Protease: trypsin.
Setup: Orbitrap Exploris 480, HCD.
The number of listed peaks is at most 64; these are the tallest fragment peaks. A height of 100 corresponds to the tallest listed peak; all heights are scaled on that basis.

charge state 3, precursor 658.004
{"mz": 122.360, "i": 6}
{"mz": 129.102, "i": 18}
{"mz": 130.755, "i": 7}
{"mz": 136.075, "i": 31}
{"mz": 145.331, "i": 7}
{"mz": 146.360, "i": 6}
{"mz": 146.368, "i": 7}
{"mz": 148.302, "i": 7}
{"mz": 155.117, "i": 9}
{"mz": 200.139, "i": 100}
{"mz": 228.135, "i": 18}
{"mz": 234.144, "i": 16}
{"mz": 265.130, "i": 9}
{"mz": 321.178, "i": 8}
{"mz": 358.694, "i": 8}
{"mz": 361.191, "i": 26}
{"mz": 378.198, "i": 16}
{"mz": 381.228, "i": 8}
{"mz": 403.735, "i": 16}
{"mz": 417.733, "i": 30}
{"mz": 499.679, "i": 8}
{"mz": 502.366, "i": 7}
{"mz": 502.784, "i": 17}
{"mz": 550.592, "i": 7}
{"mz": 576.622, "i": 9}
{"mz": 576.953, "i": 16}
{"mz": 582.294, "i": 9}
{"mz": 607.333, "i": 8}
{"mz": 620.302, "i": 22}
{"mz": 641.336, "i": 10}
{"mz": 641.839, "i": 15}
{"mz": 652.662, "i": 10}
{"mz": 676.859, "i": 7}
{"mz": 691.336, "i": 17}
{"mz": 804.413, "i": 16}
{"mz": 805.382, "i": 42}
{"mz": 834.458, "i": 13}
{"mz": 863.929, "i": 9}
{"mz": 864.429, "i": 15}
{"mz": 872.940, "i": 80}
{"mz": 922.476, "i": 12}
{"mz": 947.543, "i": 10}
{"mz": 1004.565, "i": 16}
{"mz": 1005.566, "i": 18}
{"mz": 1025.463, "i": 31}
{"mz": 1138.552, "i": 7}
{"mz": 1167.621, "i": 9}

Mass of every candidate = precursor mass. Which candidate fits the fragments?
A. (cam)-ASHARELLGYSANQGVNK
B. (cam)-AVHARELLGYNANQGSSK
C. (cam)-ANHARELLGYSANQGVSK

Which one? B, (cam)-AVHARELLGYNANQGSSK. Match counts for b and y ions: 1 for A, 21 for B and 2 for C.

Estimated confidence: 85%
Ion assignments: y1-H2O+ at 129.102 | immonium Y at 136.075 | a2+ at 200.139 | b2+ at 228.135 | y2+ at 234.144 | y3+ at 321.178 | b6++ at 361.191 | y4+ at 378.198 | b7++ at 417.733 | b9++ at 502.784 | y16+++ at 582.294 | y6+ at 620.302 | b11++ at 641.336 | b11++ isotope at 641.839 | b12++ at 676.859 | y7+ at 691.336 | y15++ at 804.413 | y8+ at 805.382 | b7+ at 834.458 | y16-H2O++ at 863.929 | y16-NH3++ at 864.429 | y16++ at 872.940 | y17++ at 922.476 | b8+ at 947.543 | b9+ at 1004.565 | b9+ isotope at 1005.566 | y10+ at 1025.463 | y11+ at 1138.552 | b10+ at 1167.621